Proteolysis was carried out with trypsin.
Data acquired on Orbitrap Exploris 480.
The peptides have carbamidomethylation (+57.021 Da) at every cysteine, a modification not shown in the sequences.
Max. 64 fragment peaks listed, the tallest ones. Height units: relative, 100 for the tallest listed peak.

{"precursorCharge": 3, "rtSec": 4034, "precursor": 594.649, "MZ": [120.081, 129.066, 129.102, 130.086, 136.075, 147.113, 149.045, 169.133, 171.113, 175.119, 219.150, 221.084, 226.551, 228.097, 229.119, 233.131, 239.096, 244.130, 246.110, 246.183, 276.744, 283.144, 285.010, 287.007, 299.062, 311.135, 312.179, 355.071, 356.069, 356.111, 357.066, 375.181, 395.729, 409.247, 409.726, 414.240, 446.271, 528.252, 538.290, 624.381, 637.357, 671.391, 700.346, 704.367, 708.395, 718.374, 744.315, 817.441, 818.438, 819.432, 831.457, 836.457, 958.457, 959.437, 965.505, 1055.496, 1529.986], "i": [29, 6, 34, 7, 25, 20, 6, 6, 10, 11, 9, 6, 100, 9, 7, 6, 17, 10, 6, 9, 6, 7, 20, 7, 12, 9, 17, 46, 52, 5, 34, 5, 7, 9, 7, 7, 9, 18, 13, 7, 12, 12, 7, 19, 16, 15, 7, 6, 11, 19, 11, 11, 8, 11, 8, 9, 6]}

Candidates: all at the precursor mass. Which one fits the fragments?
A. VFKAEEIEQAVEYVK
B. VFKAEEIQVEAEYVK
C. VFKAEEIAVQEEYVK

VFKAEEIEQAVEYVK, option A. Matches among the b and y ions: 11 for A, 8 for B and 8 for C.

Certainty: 0.99
Annotation: 147.113 y1, 246.183 y2, 409.247 y3, 538.290 y4, 637.357 y5, 708.395 y6, 836.457 y7, 965.505 y8, 446.271 b4, 704.367 b6, 817.441 b7, 129.102 y1-H2O, 130.086 y1-NH3, 818.438 y7-H2O, 819.432 y7-NH3, 409.726 y7-H2O++, 219.150 a2, 120.081 imm F, 136.075 imm Y